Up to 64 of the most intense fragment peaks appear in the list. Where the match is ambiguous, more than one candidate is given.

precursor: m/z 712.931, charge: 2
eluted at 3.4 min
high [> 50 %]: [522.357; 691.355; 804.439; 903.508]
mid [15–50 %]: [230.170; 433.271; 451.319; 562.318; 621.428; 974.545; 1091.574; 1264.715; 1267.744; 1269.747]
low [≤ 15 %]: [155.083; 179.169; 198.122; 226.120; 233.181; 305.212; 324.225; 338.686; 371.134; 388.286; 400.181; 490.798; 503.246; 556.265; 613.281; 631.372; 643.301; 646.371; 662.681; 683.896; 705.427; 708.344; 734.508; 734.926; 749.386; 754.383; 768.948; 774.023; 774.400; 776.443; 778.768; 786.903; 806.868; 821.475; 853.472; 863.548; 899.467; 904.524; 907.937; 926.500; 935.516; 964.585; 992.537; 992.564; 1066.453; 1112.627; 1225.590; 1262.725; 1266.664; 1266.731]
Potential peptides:
1. [+304.2071]-QEEIVAK[+304.2071] - 99%
Modified residues: a TMTpro tag on the N-terminus and a TMTpro tag on K7
Elemental formula: C51[13C]14H111N11[15N]4O19
Intensity explained: 48%
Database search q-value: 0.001
Precursor neutral mass: 1423.847 Da
Termini: one end was not made by the enzyme
Peaks accounted for: 305.212 = cleaved tag, 433.271 = b1, 451.319 = y1, 522.357 = y2, 562.318 = b2, 621.428 = y3, 691.355 = b3, 734.508 = y4, 776.443 = a4, 804.439 = b4, 863.548 = y5, 903.508 = b5, 974.545 = b6

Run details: The sample originates from Homo sapiens. Experimental condition: run type: fraction series; material: spinal cord tissue; extract: high-pH reversed-phase peptide fraction; fraction: 62. Protease: trypsin. The instrument in this experiment was Orbitrap Astral; ions were fragmented by HCD.